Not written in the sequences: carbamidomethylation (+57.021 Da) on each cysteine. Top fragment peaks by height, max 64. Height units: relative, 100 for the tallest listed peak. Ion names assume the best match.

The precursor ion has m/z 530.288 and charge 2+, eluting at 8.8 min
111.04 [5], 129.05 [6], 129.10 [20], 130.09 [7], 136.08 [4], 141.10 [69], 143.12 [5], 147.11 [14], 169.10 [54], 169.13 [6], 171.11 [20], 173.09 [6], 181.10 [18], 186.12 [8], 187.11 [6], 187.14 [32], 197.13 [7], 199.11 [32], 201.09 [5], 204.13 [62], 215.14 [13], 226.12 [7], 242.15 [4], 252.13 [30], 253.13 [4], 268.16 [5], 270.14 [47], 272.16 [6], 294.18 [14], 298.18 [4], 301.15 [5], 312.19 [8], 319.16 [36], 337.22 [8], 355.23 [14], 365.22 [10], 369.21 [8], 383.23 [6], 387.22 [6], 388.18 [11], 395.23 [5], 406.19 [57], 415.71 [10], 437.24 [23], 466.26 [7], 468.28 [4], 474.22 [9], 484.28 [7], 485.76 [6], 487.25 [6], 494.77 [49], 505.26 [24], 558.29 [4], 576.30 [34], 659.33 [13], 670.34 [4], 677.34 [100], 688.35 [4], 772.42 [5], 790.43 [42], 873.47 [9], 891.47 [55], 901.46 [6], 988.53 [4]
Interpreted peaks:
147.11  y_1+
204.13  y_2+
319.16  y_3+
406.19  y_4+
505.26  y_5+
253.13  y_5++
576.30  y_6+
677.34  y_7+
790.43  y_8+
891.47  y_9+
988.53  y_10+
494.77  y_10++
169.10  b_2+
270.14  b_3+
383.23  b_4+
484.28  b_5+
129.10  y_1-H2O+
130.09  y_1-NH3+
186.12  y_2-H2O+
187.11  y_2-NH3+
301.15  y_3-H2O+
388.18  y_4-H2O+
487.25  y_5-H2O+
558.29  y_6-H2O+
659.33  y_7-H2O+
772.42  y_8-H2O+
873.47  y_9-H2O+
437.24  y_9-H2O++
485.76  y_10-H2O++
252.13  b_3-H2O+
365.22  b_4-H2O+
466.26  b_5-H2O+
141.10  a_2+
242.15  a_3+
355.23  a_4+
143.12  internal AV-CO
171.11  internal AV
173.09  internal TA
181.10  internal PT-H2O
187.14  internal TI-CO
197.13  internal TI-H2O
199.11  internal PT
215.14  internal TI
272.16  internal TAV
294.18  internal PTI-H2O
312.19  internal PTI
387.22  internal TITA
Ranked matches:
- APTITAVSN(deam)GK | very high
Theoretical neutral mass: 1058.5608 Da | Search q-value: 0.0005 | Neutral mass: 1058.561 Da | Order not shown by the fragments: none

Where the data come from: Species in the dataset: Dictyostelium discoideum and Salmonella enterica subsp. enterica serovar Typhimurium str. 14028S. Recorded for this sample: fraction: gel slice 4. The proteins had been digested by trypsin. Which instrument and fragmentation? Q Exactive and HCD.